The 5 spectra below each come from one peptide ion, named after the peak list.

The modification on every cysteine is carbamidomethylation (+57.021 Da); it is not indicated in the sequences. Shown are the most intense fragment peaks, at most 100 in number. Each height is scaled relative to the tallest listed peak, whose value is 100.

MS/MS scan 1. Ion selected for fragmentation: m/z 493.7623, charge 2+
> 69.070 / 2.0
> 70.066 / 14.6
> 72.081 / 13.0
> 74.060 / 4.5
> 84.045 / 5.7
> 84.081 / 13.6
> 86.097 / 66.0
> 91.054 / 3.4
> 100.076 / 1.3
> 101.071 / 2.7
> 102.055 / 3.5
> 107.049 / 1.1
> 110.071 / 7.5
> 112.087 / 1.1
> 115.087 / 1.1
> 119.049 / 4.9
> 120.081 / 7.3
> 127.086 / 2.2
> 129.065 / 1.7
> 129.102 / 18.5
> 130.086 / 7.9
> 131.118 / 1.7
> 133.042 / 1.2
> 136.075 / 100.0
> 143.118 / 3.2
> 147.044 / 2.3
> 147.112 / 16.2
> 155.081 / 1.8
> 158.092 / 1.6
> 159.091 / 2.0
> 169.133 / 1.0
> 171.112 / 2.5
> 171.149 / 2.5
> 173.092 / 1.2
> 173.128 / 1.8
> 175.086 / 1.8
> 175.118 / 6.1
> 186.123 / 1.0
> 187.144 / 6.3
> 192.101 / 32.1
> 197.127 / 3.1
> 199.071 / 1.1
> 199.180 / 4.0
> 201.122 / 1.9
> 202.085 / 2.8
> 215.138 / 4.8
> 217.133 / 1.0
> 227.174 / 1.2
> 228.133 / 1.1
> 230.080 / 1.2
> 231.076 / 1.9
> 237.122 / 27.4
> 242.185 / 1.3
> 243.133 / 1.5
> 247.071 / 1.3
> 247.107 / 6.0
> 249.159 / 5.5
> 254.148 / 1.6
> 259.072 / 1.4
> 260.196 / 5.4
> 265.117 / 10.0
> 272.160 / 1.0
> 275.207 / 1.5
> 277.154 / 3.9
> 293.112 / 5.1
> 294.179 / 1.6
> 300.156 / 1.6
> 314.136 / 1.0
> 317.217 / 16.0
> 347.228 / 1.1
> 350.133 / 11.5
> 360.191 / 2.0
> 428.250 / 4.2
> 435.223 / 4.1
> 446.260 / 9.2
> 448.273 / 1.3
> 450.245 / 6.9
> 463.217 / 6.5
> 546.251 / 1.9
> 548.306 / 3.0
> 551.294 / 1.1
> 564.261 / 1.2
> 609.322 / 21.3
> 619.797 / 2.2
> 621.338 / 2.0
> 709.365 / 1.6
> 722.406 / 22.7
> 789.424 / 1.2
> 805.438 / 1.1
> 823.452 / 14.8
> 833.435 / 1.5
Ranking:
1. YTIYEGIK (confidence 99%)
Error: -2.0 ppm
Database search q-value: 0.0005
Observed mass: 985.510 Da
Stretches of unproven order: none
Peak assignments: [(74.060, "imm(T)"), (84.045, "imm(E-18)"), (84.081, "imm(K-17)"), (86.097, "imm(L/I)"), (102.055, "imm(E)"), (129.102, "y1-18"), (130.086, "y1-17"), (136.075, "imm(Y)"), (143.118, "int GI-28"), (147.112, "y1"), (171.112, "int GI"), (187.144, "int TI-28"), (197.127, "int TI-18"), (215.138, "int TI"), (237.122, "a2"), (242.185, "y2-18"), (247.107, "b2-18"), (249.159, "int IY-28"), (260.196, "y2"), (265.117, "b2"), (277.154, "int IY"), (293.112, "int YE"), (300.156, "int EGI"), (317.217, "y3"), (350.133, "int YEG"), (360.191, "b3-18"), (428.250, "y4-18"), (446.260, "y4"), (463.217, "int IYEG"), (609.322, "y5"), (722.406, "y6"), (805.438, "y7-18"), (823.452, "y7")]

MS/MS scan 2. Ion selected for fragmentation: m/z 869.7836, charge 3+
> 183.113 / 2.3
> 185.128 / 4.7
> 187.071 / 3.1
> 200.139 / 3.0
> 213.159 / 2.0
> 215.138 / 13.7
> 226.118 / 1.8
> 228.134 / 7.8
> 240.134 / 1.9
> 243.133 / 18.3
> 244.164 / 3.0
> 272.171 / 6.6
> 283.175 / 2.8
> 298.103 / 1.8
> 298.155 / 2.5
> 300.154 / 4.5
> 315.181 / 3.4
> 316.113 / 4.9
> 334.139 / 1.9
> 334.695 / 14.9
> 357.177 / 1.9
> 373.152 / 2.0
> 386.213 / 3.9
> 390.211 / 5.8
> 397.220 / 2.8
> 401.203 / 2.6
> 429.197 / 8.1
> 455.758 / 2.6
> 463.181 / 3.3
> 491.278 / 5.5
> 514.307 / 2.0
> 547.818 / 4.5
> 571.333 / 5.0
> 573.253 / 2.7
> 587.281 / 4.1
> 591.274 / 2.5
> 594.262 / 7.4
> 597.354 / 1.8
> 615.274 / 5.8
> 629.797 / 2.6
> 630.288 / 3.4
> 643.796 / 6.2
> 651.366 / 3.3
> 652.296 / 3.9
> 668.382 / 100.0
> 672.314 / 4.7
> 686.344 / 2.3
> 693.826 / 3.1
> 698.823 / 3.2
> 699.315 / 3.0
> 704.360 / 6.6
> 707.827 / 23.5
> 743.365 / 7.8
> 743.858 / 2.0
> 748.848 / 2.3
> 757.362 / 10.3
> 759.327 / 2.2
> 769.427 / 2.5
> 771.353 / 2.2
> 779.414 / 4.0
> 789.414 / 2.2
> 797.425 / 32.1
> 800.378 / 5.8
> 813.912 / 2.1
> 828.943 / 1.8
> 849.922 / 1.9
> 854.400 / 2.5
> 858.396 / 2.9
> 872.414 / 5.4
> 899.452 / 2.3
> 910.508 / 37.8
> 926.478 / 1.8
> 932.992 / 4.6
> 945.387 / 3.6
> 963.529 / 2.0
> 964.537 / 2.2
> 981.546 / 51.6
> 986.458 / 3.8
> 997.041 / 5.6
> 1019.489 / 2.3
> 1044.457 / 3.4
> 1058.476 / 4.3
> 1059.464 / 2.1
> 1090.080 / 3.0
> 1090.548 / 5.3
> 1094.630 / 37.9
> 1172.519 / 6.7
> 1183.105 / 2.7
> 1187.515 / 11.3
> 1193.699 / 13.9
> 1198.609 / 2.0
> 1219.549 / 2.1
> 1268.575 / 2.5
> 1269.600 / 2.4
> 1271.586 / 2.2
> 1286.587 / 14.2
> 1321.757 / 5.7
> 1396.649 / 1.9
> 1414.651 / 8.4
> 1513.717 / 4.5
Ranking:
1. LEGEWKEGEEVQVLALEPGKNPR (confidence 99%)
Error: -1.9 ppm
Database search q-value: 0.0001
Observed mass: 2606.329 Da
Stretches of unproven order: L1-E2, G8-E9, P22-R23
Peak assignments: [(185.128, "int LA"), (187.071, "int EG"), (200.139, "int VQ-28"), (213.159, "int VL"), (215.138, "a2"), (228.134, "int VQ"), (243.133, "b2"), (272.171, "y2"), (283.175, "int PGK"), (298.103, "int EGE-18"), (300.154, "b3"), (315.181, "int WK"), (316.113, "int EGE"), (334.695, "y6^2"), (357.177, "int EVQ"), (373.152, "int GEW"), (386.213, "y3"), (390.211, "y7-18^2"), (397.220, "int PGKN"), (401.203, "a4"), (429.197, "b4"), (455.758, "y8^2"), (491.278, "y9^2"), (514.307, "y4"), (547.818, "y10^2"), (571.333, "y5"), (587.281, "a5"), (594.262, "b10^2"), (597.354, "y11^2"), (615.274, "b5"), (643.796, "b11^2"), (668.382, "y6"), (698.823, "b12-18^2"), (699.315, "b12-17^2"), (707.827, "b12^2"), (743.365, "b6"), (748.848, "b13-17^2"), (757.362, "b13^2"), (779.414, "y7-18"), (797.425, "y7"), (854.400, "b7-18"), (872.414, "b7"), (910.508, "y8"), (932.992, "y17^2"), (963.529, "y9-18"), (964.537, "y9-18 isotope"), (981.546, "y9"), (997.041, "y18^2"), (1058.476, "b9"), (1090.080, "y19^2"), (1094.630, "y10"), (1183.105, "y21^2"), (1187.515, "b10"), (1193.699, "y11"), (1268.575, "b11-18"), (1286.587, "b11"), (1321.757, "y12"), (1396.649, "b12-18"), (1414.651, "b12"), (1513.717, "b13")]

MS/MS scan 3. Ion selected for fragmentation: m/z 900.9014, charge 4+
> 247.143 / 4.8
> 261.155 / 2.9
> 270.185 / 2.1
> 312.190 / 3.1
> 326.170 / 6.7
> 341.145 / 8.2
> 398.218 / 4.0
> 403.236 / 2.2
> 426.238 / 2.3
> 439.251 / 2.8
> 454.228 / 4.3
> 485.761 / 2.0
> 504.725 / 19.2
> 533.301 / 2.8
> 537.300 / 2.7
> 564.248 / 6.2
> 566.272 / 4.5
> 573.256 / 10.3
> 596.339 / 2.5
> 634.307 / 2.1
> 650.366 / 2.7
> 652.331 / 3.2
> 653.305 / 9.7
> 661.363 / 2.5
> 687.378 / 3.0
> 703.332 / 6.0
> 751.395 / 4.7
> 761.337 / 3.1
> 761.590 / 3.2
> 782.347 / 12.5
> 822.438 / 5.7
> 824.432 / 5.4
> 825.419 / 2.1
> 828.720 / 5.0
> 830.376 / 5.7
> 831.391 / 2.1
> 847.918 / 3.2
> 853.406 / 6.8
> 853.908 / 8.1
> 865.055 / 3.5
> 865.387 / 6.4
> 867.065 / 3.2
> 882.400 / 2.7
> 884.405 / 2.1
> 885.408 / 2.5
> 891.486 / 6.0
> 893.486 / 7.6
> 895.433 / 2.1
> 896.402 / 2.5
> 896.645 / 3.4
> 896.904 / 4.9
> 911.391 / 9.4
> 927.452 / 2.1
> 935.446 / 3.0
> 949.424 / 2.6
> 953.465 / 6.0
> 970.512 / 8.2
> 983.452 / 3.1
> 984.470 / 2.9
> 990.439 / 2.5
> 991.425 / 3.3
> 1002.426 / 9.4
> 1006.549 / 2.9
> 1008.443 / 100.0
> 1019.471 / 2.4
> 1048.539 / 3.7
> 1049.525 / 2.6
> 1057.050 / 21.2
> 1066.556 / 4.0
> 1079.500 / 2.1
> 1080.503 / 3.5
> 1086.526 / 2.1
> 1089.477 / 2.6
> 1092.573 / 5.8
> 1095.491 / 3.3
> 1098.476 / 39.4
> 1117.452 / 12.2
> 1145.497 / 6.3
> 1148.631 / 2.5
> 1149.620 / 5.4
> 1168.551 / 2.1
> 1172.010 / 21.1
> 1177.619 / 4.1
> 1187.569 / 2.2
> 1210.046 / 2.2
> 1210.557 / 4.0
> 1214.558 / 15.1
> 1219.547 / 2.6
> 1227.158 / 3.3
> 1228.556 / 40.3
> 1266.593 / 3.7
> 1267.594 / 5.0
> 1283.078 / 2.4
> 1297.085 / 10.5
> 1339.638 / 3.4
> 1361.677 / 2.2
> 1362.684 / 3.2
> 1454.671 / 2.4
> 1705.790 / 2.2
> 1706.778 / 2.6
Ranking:
1. WSVADRDGDDSLTREEFTDFLHPEESPYMR (confidence 90%)
Error: -3.7 ppm
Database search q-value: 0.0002
Observed mass: 3599.576 Da
Stretches of unproven order: W1-D7, G8-D9, S11-E15, E16-F17, T18-D19, P27-R30
Peak assignments: [(398.218, "int FLH"), (504.725, "y8^2"), (564.248, "y9-18^2"), (566.272, "y4"), (573.256, "y9^2"), (653.305, "y5"), (703.332, "y11^2"), (782.347, "y6"), (828.720, "y20^3"), (830.376, "b7"), (865.055, "b22^3"), (865.387, "b22^3 isotope"), (867.065, "y21^3"), (896.402, "p-18^4"), (896.645, "p-17^4"), (911.391, "y7"), (949.424, "y15^2"), (990.439, "b17^2"), (991.425, "y8-17"), (1002.426, "b9"), (1008.443, "y8"), (1089.477, "b19-18^2"), (1098.476, "b19^2"), (1117.452, "b10"), (1145.497, "y9"), (1172.010, "b20^2"), (1219.547, "b21-18^2"), (1228.556, "b21^2"), (1297.085, "b22^2")]

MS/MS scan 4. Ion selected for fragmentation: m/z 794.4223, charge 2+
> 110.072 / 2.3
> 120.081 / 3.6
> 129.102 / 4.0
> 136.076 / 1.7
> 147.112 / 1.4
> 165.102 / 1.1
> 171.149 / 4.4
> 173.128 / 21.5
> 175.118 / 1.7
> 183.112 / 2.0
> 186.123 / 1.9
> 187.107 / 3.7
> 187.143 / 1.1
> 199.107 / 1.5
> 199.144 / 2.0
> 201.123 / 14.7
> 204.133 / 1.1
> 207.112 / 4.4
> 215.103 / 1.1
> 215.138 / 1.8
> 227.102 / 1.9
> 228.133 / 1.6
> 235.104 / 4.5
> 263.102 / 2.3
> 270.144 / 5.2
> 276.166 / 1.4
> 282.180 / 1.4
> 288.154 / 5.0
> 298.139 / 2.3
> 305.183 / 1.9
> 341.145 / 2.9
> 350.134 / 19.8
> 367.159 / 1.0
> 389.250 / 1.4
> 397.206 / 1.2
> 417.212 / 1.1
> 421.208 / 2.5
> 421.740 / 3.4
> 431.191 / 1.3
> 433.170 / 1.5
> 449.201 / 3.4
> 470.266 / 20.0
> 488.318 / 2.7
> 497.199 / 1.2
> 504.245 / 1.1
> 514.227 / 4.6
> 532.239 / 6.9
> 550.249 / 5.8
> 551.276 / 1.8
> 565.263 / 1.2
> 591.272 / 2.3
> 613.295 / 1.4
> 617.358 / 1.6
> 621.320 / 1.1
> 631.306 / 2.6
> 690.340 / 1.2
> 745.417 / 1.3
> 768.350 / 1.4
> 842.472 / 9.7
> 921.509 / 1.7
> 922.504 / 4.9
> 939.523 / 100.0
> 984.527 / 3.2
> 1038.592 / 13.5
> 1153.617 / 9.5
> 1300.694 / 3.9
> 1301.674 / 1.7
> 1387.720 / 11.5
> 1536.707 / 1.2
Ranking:
1. TVSFDVPPQEVLTR (confidence 99%)
Error: -0.2 ppm
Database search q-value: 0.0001
Observed mass: 1586.830 Da
Stretches of unproven order: T1-V2
Peak assignments: [(120.081, "imm(F)"), (173.128, "a2"), (175.118, "y1"), (183.112, "b2-18"), (187.107, "int VS"), (187.143, "int LT-28"), (201.123, "b2"), (215.103, "int DV"), (215.138, "int LT"), (263.102, "int FD"), (270.144, "b3-18"), (276.166, "y2"), (288.154, "b3"), (350.134, "int SFD"), (389.250, "y3"), (417.212, "b4-18"), (421.740, "y7^2"), (449.201, "int VSFD"), (470.266, "y8^2"), (488.318, "y4"), (532.239, "b5-18"), (550.249, "b5"), (617.358, "y5"), (631.306, "b6-18"), (745.417, "y6"), (842.472, "y7"), (921.509, "y8-18"), (922.504, "y8-17"), (939.523, "y8"), (1038.592, "y9"), (1153.617, "y10"), (1300.694, "y11"), (1387.720, "y12")]

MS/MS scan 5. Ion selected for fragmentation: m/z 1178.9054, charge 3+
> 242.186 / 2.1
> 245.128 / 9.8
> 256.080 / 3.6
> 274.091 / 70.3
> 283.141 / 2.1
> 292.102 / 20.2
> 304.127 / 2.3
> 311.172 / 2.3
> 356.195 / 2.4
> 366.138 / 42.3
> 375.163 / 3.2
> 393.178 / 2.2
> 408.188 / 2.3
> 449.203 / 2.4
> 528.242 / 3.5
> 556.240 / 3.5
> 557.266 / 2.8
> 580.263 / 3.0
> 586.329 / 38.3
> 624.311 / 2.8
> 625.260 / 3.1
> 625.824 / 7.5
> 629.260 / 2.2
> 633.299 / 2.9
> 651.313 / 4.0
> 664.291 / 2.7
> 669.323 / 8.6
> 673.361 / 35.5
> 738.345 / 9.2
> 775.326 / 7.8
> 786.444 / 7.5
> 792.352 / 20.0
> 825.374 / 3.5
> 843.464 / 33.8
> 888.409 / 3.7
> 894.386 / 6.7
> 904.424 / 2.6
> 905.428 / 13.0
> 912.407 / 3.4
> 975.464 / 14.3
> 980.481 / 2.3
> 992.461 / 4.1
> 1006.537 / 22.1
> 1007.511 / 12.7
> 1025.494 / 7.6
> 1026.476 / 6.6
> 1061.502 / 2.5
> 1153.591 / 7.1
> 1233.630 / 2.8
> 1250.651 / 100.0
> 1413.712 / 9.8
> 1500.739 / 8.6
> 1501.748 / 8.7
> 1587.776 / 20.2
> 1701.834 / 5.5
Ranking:
1. ASSFYLSSSLPSTYTNQISSYPFYGLSPSGLGR (confidence 90%)
Error: -1.3 ppm
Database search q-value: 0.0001
Observed mass: 3533.694 Da
Stretches of unproven order: A1-F4, S7-I18, P28-R33
Peak assignments: [(245.128, "int PF"), (375.163, "b4-18"), (393.178, "b4"), (408.188, "int YPF"), (449.203, "int PSTY"), (528.242, "a5"), (556.240, "b5"), (586.329, "y6"), (625.824, "y12^2"), (651.313, "b6-18"), (664.291, "int PSTYTN"), (669.323, "b6"), (673.361, "y7"), (738.345, "b7-18"), (786.444, "y8"), (825.374, "b8-18"), (843.464, "y9"), (912.407, "b9-18"), (1006.537, "y10"), (1025.494, "b10-18"), (1153.591, "y11"), (1233.630, "y12-17"), (1250.651, "y12"), (1413.712, "y13"), (1500.739, "y14"), (1501.748, "y14 isotope"), (1587.776, "y15")]

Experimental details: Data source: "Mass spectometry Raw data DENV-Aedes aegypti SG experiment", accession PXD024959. Species listed for the study: Aedes aegypti and Dengue virus. The study looks for Aedes aegypti salivary gland proteins that bind dengue virus particles. Sucrose-purified DENV2 virions were incubated with or without salivary gland extract, re-purified on a sucrose gradient and analysed by LC-MS/MS in three biological replicates. Candidate binders were then tested by RNAi in cells and mosquitoes. Digestion protease: trypsin.